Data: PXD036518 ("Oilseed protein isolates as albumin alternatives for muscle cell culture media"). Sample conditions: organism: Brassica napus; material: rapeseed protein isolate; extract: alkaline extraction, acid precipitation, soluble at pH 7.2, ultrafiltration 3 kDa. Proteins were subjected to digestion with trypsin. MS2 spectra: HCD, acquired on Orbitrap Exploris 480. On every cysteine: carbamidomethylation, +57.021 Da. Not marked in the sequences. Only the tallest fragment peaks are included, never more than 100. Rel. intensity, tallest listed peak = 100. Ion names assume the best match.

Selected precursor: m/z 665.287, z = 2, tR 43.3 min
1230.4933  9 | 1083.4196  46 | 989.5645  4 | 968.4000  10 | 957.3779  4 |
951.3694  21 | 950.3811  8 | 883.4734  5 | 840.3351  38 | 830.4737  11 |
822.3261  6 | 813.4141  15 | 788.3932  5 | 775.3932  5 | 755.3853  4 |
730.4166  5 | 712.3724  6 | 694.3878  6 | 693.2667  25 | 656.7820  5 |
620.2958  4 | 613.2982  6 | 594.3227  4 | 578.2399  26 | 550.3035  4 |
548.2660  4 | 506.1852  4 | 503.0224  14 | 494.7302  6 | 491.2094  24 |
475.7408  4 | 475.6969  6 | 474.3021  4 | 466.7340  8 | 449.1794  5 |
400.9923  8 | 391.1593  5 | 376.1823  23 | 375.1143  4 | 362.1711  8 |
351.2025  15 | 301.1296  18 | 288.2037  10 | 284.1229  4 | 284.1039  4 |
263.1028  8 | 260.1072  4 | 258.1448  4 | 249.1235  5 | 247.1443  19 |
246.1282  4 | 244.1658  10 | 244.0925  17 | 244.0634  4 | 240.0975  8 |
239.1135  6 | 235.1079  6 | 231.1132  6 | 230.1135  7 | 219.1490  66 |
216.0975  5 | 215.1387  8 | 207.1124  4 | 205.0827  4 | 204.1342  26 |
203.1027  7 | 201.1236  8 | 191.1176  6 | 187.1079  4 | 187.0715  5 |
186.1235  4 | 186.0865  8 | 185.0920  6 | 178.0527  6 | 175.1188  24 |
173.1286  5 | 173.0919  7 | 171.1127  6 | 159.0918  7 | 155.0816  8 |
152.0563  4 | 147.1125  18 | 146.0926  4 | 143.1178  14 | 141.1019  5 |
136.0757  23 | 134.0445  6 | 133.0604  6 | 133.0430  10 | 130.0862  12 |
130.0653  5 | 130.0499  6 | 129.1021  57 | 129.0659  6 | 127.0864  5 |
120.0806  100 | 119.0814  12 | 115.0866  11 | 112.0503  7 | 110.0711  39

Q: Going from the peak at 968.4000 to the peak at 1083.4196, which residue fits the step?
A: Subtraction gives 115.0196, which matches the residue mass of aspartate (D) (115.0269).

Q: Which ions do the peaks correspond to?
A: imm F = 120.0806, y1-H2O = 129.1021, y1-NH3 = 130.0862, y1 = 147.1125, y2-H2O = 186.1235, y2-NH3 = 187.1079, y2 = 204.1342, int. DQ-CO = 216.0975, a2 = 219.1490, int. FD-CO = 235.1079, int. DQ = 244.0925, b2 = 247.1443, int. FD = 263.1028, b3 = 362.1711, int. DSN(+0.98)G = 375.1143, y4 = 376.1823, int. FDQ = 391.1593, y9-H2O++ = 475.6969, y5 = 491.2094, int. DQFD = 506.1852, y6 = 578.2399, y7 = 693.2667, b7-NH3 = 822.3261, y8 = 840.3351, y9-H2O = 950.3811, y9-NH3 = 951.3694, y9 = 968.4000, y10 = 1083.4196, y11 = 1230.4933

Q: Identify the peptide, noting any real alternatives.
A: VFDQFDSN(+0.98)GDGK
Reliability: near certain, 99%

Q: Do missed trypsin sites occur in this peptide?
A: None present.

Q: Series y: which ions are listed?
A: y1, y2, y4, y5, y6, y7, y8, y9, y10 and y11.

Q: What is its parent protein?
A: EF-hand domain-containing protein (HID58_065203, A0ABQ7ZCG6, Brassica napus), residues 27 to 38 (not unique: other genes encoding it, 4).